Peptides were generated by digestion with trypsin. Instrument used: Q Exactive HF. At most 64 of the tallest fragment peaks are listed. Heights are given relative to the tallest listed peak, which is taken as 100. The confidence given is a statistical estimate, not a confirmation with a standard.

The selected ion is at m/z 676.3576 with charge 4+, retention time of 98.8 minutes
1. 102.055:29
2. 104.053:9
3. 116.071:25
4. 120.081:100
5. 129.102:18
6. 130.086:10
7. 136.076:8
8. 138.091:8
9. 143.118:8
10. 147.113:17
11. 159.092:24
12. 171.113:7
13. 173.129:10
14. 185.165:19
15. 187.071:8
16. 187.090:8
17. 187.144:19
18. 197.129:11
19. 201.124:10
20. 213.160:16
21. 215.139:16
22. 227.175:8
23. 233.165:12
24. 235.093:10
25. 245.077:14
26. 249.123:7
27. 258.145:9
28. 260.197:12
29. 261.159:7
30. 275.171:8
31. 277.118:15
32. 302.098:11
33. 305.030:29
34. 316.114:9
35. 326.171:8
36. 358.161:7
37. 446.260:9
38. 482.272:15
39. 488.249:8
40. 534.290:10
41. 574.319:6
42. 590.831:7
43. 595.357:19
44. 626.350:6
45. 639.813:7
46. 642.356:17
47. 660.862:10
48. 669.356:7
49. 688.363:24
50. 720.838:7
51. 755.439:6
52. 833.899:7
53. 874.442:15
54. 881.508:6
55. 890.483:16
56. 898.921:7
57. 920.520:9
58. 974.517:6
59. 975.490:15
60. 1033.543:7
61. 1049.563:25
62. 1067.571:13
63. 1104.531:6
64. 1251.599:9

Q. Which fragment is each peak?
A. {"y1 +K": 147.113, "y2 +L": 260.197, "y4 +GE": 446.260, "y5 +Q": 574.319, "y6 +N": 688.363, "y7 +W": 874.442, "y8 +T": 975.490, "y8++": 488.249, "y9 +E": 1104.531, "y10 +F": 1251.599, "b9": 1067.571, "b9++": 534.290, "b10++ +I": 590.831, "b11++ +A": 626.350, "y1-H2O": 129.102, "y1-NH3": 130.086, "b3-H2O": 326.171, "b4-H2O": 482.272, "b5-H2O": 595.357, "b8-H2O": 920.520, "b9-H2O": 1049.563, "b12-H2O++": 660.862, "a1": 102.055, "internal SI-CO": 173.129, "internal GE": 187.071, "internal TL-CO": 187.144, "internal TL-H2O": 197.129, "internal SI": 201.124, "internal TL": 215.139, "internal IF-CO": 233.165, "internal DE": 245.077, "internal FE-CO": 249.123, "internal IF": 261.159, "internal FE": 277.118, "internal LDE": 358.161, "F immonium": 120.081, "W immonium": 159.092}

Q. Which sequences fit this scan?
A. ETLRLPLDEIASIFETWNQGELK, probability 99%